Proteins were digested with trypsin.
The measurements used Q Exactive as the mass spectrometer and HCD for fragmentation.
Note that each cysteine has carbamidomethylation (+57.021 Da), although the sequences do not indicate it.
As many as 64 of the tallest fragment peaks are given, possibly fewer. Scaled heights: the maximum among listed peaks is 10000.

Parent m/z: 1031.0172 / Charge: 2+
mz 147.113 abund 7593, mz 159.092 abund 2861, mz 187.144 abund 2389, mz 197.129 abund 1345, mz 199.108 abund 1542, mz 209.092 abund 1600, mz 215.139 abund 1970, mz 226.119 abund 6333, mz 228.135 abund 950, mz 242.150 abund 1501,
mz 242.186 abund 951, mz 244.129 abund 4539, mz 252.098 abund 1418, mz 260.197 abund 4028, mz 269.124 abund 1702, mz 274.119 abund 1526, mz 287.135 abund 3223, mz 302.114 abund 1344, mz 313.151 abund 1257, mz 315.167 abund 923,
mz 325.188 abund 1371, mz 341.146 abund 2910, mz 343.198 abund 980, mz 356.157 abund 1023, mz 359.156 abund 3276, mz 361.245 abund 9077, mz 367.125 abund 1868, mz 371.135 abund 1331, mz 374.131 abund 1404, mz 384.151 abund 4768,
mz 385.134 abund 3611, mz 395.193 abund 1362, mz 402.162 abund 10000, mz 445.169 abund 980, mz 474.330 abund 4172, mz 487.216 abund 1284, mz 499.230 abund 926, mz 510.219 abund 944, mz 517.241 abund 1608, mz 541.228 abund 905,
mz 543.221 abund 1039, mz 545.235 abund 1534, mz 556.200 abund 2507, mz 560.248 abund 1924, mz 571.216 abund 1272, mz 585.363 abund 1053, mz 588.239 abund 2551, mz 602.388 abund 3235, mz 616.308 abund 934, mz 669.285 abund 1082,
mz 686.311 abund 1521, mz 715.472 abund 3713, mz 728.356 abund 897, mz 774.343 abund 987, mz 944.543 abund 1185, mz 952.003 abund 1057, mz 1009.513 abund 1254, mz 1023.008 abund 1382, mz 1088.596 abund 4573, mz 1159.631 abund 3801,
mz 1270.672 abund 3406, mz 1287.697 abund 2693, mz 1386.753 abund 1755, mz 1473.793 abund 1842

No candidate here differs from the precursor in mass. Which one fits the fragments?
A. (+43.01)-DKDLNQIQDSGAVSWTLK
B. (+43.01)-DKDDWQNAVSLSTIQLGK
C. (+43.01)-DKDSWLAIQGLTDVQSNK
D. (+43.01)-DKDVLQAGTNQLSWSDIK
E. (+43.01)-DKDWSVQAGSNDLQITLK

(+43.01)-DKDWSVQAGSNDLQITLK, labeled E. The number of matched b and y ions is 6 for A, 4 for B, 5 for C, 5 for D and 17 for E.

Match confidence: 85%
Identified fragments:
y1	147.113
y2	260.197
y3	361.245
y4	474.330
y5	602.388
y6	715.472
y8	944.543
y10	1088.596
y11	1159.631
y12	1287.697
y13	1386.753
y14	1473.793
y17++	952.003
b2	287.135
b3	402.162
b4	588.239
b6	774.343
y2-H2O	242.186
y5-NH3	585.363
y12-NH3	1270.672
b2-H2O	269.124
b3-H2O	384.151
b3-NH3	385.134
b4-NH3	571.216
a4	560.248
int IT-CO	187.144
int IT-H2O	197.129
int IT	215.139
int VQ	228.135
int LQ	242.150
int KD	244.129
int WS	274.119
int DW	302.114
int SVQ	315.167
int QIT-H2O	325.188
int QIT	343.198
int GSND	374.131
int KDWS	517.241
W immonium	159.092